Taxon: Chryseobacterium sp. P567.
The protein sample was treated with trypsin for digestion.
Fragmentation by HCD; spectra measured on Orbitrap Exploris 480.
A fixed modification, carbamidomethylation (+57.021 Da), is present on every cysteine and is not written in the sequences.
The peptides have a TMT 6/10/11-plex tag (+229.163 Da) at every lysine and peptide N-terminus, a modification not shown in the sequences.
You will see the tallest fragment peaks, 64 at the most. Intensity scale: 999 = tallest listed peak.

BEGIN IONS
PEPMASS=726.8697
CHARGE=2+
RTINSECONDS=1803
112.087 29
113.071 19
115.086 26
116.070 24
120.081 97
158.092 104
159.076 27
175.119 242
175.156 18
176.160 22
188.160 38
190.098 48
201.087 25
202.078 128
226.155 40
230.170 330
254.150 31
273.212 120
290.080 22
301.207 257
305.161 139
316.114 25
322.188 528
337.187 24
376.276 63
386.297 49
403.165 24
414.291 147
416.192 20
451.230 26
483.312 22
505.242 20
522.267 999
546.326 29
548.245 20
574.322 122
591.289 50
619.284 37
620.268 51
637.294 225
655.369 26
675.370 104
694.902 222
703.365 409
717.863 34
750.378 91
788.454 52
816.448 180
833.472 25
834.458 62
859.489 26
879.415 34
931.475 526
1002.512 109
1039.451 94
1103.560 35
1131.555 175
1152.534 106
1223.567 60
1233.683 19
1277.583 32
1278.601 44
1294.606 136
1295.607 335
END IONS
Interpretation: ALCEIN(deam)AEFR
Confidence in the match: very high
Next best: n/a
PTMs: deamidation on N6; Formula: C60[13C]4H102N15[15N]O20S; Calculated monoisotopic mass: 1451.7282 Da; Error: -2.3 ppm; Observed mass: 1451.725 Da; Residues the ladder does not order: none
Peaks accounted for:
m/z 112.087: immonium R-17
m/z 120.081: immonium F
m/z 158.092: y1-17
m/z 175.119: y1
m/z 201.087: internal AE
m/z 230.170: tag ion
m/z 273.212: a1
m/z 290.080: internal CE
m/z 301.207: b1
m/z 305.161: y2-17
m/z 316.114: internal N(deam)AE
m/z 322.188: y2
m/z 386.297: a2
m/z 403.165: internal LCE
m/z 414.291: b2
m/z 451.230: y3
m/z 505.242: y4-17
m/z 522.267: y4
m/z 546.326: a3
m/z 574.322: b3
m/z 619.284: y5-18
m/z 620.268: y5-17
m/z 637.294: y5
m/z 675.370: a4
m/z 703.365: b4
m/z 717.863: p-18^2+
m/z 750.378: y6
m/z 788.454: a5
m/z 816.448: b5
m/z 879.415: y7
m/z 931.475: b6
m/z 1002.512: b7
m/z 1039.451: y8
m/z 1103.560: a8
m/z 1131.555: b8
m/z 1152.534: y9